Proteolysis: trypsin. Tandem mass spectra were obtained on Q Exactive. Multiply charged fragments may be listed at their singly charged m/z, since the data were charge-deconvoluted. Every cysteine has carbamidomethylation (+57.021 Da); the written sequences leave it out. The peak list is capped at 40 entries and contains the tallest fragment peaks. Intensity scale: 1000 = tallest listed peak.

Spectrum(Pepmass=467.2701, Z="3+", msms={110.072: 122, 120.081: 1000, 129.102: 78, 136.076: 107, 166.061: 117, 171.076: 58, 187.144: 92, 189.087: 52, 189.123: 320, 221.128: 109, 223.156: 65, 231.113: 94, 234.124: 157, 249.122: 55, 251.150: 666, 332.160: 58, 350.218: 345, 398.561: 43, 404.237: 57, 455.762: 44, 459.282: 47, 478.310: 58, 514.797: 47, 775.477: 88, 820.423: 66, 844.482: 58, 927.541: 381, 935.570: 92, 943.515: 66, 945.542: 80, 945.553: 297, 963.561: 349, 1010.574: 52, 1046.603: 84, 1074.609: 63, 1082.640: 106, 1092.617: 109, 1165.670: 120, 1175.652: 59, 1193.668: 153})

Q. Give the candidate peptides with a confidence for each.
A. LHVKPSISTFTLG
Reliability: 99%
Not ruled out: none close

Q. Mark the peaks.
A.
120.081,imm. F
251.150,b2
963.561,b9
350.218,b3
189.123,y2
945.553,b9-18
1193.668,b11-18
110.072,imm. H
221.128,int. TF-28
1092.617,b10-18
231.113,int. TF-18
935.570,a9
775.477,b7
223.156,a2
171.076,int. ST-18
478.310,b4
249.122,int. TF
189.087,int. ST

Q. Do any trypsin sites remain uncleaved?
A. Count: 0.

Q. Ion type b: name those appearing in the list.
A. b2, b3, b4, b7 and b9.